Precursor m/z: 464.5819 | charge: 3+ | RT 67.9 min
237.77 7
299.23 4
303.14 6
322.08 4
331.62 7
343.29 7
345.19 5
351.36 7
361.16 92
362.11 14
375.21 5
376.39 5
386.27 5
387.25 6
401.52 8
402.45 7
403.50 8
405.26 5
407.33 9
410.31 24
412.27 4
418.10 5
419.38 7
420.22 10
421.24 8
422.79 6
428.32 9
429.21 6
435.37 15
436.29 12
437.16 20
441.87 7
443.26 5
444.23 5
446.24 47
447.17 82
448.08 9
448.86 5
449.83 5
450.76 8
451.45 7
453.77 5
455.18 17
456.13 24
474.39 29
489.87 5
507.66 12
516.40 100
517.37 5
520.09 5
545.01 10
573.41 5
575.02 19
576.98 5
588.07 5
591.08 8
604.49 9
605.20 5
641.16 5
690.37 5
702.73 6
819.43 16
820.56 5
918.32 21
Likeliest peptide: no peptide assigned

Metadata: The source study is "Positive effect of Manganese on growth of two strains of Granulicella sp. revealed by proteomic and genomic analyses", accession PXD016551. Sample organism: Granulicella sp. The sample: strain: WH15; genome: CP042596; material: cells (cytosolic protein extract); time: day 4 of growth; medium: PSYL5 medium. Proteins were cut into peptides with trypsin. Instrument: LTQ Orbitrap Velos, CID. The fragment scans are low resolution (about ±0.5 m/z).